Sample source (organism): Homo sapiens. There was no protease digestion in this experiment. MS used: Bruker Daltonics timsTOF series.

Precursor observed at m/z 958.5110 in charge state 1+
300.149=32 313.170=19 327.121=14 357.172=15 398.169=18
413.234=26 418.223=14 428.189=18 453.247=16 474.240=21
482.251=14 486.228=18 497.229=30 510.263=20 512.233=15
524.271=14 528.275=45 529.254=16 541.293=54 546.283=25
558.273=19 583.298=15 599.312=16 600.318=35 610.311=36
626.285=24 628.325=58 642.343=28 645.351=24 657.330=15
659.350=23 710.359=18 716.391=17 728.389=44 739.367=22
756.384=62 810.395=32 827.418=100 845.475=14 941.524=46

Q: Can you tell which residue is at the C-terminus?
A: Residue: leucine or isoleucine (L/I).

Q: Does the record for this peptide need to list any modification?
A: Negative.

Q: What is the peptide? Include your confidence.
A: {"VEALQSQAL": "almost certain, 99%"}

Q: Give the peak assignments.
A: 827.418 -> b8, 756.384 -> b7, 628.325 -> b6, 541.293 -> b5, 528.275 -> y5-H2O, 728.389 -> a7, 610.311 -> b6-H2O, 300.149 -> b3, 810.395 -> b8-NH3, 642.343 -> y6-NH3, 413.234 -> b4, 546.283 -> y5, 739.367 -> b7-NH3, 529.254 -> y5-NH3, 524.271 -> b5-NH3, 418.223 -> y4

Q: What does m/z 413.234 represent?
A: The ion b4 gives the peak at m/z 413.234; it corresponds to the first 4 residues (VEAL), charge 1+.

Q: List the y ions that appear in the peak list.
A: y4 and y5.

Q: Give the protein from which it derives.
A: Septin-8 (SEPTIN8, Q92599), residues 405 to 413.

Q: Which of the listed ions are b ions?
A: b3, b4, b5, b6, b7 and b8.